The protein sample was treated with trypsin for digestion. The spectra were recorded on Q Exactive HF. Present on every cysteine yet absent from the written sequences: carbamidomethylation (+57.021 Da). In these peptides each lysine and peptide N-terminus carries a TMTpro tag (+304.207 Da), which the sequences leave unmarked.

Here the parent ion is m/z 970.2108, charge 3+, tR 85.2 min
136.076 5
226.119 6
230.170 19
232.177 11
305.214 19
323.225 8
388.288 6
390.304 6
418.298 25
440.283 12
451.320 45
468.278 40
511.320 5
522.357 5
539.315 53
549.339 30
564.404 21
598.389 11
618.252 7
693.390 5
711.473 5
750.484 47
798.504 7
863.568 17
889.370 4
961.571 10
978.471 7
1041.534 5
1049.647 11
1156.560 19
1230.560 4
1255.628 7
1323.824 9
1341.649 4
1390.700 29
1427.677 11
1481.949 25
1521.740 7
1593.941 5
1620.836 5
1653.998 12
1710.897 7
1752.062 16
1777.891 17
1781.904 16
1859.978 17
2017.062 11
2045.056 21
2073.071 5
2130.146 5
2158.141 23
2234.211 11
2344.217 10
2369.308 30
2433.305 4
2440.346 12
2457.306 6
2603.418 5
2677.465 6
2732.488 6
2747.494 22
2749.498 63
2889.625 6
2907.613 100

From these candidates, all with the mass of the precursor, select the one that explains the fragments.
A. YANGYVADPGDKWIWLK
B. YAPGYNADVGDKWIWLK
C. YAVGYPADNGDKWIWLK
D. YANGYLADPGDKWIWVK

Selected: B, YAPGYNADVGDKWIWLK.

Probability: 0.99
Fragment annotation: y1 451.320; y2 564.404; y3 750.484; y4 863.568; y5 1049.647; y6 1481.949; y8 1653.998; b1 468.278; b2 539.315; b4 693.390; b7 1041.534; b8 1156.560; b9 1255.628; b11 1427.677; b12 1859.978; a1 440.283; a2 511.320; APG internal 226.119; PGYNAD internal 618.252; imm. Y 136.076; cleaved tag 305.214